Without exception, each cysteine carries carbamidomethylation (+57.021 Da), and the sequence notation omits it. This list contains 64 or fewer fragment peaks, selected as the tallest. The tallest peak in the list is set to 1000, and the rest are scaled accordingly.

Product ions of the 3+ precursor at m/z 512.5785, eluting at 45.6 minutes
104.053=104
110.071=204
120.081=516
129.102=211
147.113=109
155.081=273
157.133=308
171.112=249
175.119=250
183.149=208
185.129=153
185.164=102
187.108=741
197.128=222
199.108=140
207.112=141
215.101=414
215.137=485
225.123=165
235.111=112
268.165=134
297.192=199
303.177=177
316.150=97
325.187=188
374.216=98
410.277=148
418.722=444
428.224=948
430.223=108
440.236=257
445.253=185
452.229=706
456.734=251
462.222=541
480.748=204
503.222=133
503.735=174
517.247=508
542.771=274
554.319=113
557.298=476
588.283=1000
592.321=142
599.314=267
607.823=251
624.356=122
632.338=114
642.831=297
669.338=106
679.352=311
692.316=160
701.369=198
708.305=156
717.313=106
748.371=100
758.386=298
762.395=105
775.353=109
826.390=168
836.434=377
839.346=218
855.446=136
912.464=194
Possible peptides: {"ELGGNNDPDAIHAGR": 0.90}
PTMs: none
Matched intensity: 15%
Bond coverage: 5 of 14
Labelled peaks: 175.12 y1, 303.18 y3, 440.24 y4, 624.36 y6, 836.43 y8, 418.72 y8++, 225.12 b2-H2O, 215.14 a2, 110.07 immonium H
Another precursor seems to contribute: TPM(ox)SFAGAAR/2 at m/z 512.75, with 199.11 b2, 374.22 y4, 445.25 y5, 592.32 y6, 679.35 y7, 708.31 b7, 826.39 y8

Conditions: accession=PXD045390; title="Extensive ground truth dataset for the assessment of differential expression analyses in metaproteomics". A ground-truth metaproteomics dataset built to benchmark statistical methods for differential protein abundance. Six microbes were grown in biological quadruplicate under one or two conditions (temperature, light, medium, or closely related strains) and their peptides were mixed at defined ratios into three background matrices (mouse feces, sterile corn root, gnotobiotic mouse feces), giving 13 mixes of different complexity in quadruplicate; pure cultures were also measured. Cleaved with trypsin. Data were collected with HCD fragmentation on Orbitrap Exploris 480.